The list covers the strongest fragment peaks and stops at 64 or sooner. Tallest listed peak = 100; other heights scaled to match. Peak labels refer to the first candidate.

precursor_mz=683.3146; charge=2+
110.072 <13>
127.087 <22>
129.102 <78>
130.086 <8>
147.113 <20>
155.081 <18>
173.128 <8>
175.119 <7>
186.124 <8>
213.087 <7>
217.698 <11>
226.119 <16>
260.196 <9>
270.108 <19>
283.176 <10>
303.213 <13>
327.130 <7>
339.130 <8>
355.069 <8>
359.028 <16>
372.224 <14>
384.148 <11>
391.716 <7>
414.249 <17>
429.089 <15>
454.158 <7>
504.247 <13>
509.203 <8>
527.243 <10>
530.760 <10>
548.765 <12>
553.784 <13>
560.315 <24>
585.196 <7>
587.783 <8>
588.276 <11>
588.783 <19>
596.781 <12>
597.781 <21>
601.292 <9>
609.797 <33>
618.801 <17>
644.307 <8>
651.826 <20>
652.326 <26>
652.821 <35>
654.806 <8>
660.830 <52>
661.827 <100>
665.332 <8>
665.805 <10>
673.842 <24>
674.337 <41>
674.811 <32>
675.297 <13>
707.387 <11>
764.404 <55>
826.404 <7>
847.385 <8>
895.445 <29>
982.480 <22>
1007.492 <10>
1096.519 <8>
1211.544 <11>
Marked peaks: 127.087 [a2] | 129.102 [y1-H2O] | 130.086 [y1-NH3] | 147.113 [y1] | 155.081 [b2] | 270.108 [b3] | 303.213 [y2] | 327.130 [internal PDN] | 384.148 [b4] | 414.249 [y3-H2O] | 454.158 [b5-NH3] | 548.765 [y10^2+] | 560.315 [y5] | 585.196 [b6-NH3] | 654.806 [y12^2+] | 707.387 [y6] | 764.404 [y7] | 895.445 [y8] | 982.480 [y9] | 1096.519 [y10] | 1211.544 [y11]
ID: GPDNSMGFGAERK [99%]
Molecular formula: C56H88N18O20S; Precursor error: +0.3 ppm; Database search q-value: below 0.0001; Protein match: Cold shock domain-containing protein E1 (Csde1, Q91W50); Position in protein: 778-790; Protein's organism: Mus musculus; Neutral mass: 1364.615 Da; Order not fixed by the main ion series: G9-E11

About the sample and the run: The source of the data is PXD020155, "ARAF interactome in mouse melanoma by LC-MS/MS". Taxonomy: Mus musculus. Digestion enzyme: trypsin. The peptide ions were fragmented by HCD; the mass spectrometer was Q Exactive HF-X.